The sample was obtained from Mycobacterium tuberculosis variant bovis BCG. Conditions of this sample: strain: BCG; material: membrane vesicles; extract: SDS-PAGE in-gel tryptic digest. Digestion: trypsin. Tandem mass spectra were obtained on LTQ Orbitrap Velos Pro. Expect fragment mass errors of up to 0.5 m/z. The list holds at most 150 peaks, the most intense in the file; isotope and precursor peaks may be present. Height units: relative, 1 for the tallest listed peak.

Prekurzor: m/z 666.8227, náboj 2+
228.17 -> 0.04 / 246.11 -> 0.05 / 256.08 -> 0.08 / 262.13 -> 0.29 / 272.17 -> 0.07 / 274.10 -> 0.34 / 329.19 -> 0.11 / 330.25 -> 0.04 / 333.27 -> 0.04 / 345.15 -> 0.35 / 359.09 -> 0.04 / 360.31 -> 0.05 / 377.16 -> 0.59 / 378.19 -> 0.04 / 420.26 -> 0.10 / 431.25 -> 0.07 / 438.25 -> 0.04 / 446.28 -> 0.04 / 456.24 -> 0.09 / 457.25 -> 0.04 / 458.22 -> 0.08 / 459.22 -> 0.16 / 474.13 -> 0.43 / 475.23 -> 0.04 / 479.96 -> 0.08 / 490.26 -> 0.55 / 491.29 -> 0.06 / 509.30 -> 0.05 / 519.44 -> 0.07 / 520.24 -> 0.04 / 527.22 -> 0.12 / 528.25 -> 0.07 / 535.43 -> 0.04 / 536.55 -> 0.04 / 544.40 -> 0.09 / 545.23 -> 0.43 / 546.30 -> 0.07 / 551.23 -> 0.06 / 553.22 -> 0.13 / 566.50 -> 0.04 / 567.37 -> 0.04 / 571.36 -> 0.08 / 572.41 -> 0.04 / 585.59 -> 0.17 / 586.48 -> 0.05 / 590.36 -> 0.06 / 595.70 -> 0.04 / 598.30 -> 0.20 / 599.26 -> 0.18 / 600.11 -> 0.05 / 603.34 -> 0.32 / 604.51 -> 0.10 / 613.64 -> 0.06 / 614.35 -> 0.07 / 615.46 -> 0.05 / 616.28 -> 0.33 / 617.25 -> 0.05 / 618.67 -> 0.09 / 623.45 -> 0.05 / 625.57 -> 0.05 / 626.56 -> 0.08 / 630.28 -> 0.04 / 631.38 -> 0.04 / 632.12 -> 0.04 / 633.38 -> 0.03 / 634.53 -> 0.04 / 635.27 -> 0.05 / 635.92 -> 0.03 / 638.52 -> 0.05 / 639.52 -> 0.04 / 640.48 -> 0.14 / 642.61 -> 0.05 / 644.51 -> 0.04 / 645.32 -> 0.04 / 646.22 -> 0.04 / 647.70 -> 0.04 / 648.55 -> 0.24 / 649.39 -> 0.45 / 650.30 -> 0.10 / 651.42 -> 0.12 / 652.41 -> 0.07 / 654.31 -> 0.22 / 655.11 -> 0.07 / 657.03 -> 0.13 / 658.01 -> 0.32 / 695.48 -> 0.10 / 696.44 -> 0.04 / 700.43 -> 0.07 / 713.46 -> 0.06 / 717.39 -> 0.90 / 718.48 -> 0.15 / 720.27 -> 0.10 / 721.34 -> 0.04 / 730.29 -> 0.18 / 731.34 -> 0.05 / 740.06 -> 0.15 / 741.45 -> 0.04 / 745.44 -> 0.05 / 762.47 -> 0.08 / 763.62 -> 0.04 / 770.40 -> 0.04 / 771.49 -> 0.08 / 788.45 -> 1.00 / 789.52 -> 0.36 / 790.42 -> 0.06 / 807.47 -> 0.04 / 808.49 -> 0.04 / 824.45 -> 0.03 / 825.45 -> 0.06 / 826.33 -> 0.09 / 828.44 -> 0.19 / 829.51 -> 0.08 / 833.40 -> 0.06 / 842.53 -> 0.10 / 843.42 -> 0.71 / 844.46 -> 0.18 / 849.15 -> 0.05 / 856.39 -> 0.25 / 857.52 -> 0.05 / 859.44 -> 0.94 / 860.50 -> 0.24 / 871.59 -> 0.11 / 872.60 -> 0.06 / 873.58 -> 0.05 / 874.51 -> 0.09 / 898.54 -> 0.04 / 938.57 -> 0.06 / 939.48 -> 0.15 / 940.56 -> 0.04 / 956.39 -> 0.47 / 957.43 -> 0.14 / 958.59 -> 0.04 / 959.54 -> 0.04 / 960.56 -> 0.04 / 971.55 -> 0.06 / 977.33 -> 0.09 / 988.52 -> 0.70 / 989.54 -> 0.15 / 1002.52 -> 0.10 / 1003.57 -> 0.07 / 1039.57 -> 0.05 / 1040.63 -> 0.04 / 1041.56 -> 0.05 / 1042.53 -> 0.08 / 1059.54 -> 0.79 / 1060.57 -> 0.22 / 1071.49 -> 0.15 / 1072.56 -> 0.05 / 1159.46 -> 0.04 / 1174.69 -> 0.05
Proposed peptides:
1. [Carbamidomethyl]-TDAEAANLIDSR: likely
2. TD[Carbamidomethyl]AEAANLIDSR: long shot
Precursor neutral mass: 1331.631 Da
Explained peaks for the first candidate: 246.11 -> a2, 256.08 -> b2-H2O, 262.13 -> y2, 274.10 -> b2, 345.15 -> b3, 377.16 -> y3, 378.19 -> y3 isotope, 446.28 -> a4, 456.24 -> b4-H2O, 474.13 -> b4, 475.23 -> b4 isotope, 490.26 -> y4, 491.29 -> y4 isotope, 527.22 -> b5-H2O, 545.23 -> b5, 546.30 -> b5 isotope, 598.30 -> b6-H2O, 603.34 -> y5, 604.51 -> y5 isotope, 616.28 -> b6, 617.25 -> b6 isotope, 658.01 -> precursor-H2O 2+, 717.39 -> y6, 718.48 -> y6 isotope, 730.29 -> b7, 731.34 -> b7 isotope, 770.40 -> y7-H2O, 788.45 -> y7, 789.52 -> y7 isotope, 825.45 -> b8-H2O, 826.33 -> b8-NH3, 843.42 -> b8, 844.46 -> b8 isotope, 859.44 -> y8, 860.50 -> y8 isotope, 939.48 -> b9-NH3, 940.56 -> b9-NH3 isotope, 956.39 -> b9, 957.43 -> b9 isotope, 988.52 -> y9, 989.54 -> y9 isotope, 1041.56 -> y10-H2O, 1042.53 -> y10-NH3, 1059.54 -> y10, 1060.57 -> y10 isotope, 1071.49 -> b10, 1072.56 -> b10 isotope